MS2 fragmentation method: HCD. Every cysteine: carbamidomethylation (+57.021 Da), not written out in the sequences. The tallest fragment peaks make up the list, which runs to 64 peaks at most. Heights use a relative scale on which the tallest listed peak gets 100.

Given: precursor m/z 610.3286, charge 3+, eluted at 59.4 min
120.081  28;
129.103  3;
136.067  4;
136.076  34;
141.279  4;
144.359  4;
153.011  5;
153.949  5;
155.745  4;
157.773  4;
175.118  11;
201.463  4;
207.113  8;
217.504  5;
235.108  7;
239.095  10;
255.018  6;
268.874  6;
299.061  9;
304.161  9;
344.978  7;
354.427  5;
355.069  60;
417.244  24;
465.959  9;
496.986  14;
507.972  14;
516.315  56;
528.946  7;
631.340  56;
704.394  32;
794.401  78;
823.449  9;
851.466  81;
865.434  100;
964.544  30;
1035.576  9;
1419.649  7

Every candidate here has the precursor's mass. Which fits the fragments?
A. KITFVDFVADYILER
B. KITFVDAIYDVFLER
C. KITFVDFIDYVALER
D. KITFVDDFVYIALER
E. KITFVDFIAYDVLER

E; KITFVDFIAYDVLER.

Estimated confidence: 99%
Assignments: 175.118 = y1; 304.161 = y2; 417.244 = y3; 516.315 = y4; 631.340 = y5; 794.401 = y6; 865.434 = y7; 704.394 = b6; 851.466 = b7; 964.544 = b8; 1035.576 = b9; 207.113 = internal AY-CO; 235.108 = internal AY; 120.081 = immonium F; 136.076 = immonium Y